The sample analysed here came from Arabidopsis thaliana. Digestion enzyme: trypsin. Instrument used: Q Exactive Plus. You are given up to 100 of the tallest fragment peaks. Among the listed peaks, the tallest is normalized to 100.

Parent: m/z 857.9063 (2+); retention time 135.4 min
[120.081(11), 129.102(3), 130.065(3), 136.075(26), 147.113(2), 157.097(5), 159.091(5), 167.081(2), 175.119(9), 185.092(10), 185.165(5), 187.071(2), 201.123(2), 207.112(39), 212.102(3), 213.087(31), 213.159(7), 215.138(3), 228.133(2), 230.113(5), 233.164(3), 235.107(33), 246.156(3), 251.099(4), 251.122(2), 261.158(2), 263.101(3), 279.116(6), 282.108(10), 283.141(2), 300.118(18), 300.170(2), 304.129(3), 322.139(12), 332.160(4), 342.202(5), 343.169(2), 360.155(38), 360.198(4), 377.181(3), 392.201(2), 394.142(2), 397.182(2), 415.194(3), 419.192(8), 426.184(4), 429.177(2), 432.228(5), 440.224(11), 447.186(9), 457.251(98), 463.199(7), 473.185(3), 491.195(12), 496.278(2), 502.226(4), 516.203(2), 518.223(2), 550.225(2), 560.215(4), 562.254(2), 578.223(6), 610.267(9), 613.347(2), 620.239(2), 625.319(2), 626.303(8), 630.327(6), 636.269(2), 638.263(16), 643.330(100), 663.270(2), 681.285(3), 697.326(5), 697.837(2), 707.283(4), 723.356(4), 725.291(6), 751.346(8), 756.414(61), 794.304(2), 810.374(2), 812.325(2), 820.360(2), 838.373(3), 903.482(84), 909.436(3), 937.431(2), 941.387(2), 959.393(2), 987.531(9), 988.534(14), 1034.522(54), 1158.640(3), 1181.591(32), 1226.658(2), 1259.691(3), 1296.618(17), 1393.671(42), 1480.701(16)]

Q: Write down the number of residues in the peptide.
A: Number of residues: 14.

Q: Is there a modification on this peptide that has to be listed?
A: Nope.

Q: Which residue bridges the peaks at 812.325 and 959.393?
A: Between the peaks lies a gap of 147.068, matching phenylalanine (F), for which the residue mass is 147.068.

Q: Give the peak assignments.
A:
120.081: imm(F)
136.075: imm(Y)
157.097: SP-28 internal
159.091: imm(W)
167.081: SP-18 internal
175.119: y_1
185.092: SP internal
207.112: a_2
212.102: PN internal
213.087: PD internal
233.164: FI-28 internal
235.107: b_2
246.156: y_2
251.122: FM-28 internal
261.158: FI internal
263.101: DF internal
279.116: FM internal
282.108: SPD-18 internal
283.141: PNA internal
300.118: SPD internal
300.170: IW internal
304.129: b_3-18
322.139: b_3
343.169: y_3-17
360.155: PDF internal
360.198: y_3
392.201: MFI internal
394.142: DFM internal
419.192: b_4
426.184: FMF internal
440.224: y_4-17
447.186: SPDF internal
457.251: y_4
491.195: PDFM internal
516.203: b_5-18
626.303: y_5-17
638.263: PDFMF internal
643.330: y_5
663.270: b_6-18
681.285: b_6
751.346: PDFMFI internal
756.414: y_6
812.325: b_7
903.482: y_7
941.387: b_8-18
959.393: b_8
1034.522: y_8
1181.591: y_9
1296.618: y_10
1393.671: y_11
1480.701: y_12

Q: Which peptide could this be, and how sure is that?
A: AYSPDFMFIWPNAR (0.99)

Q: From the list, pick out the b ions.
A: b2, b3, b4, b6, b7 and b8.

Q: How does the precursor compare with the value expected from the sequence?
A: The mass error is +0.4 ppm, as the calculated m/z is 857.9060.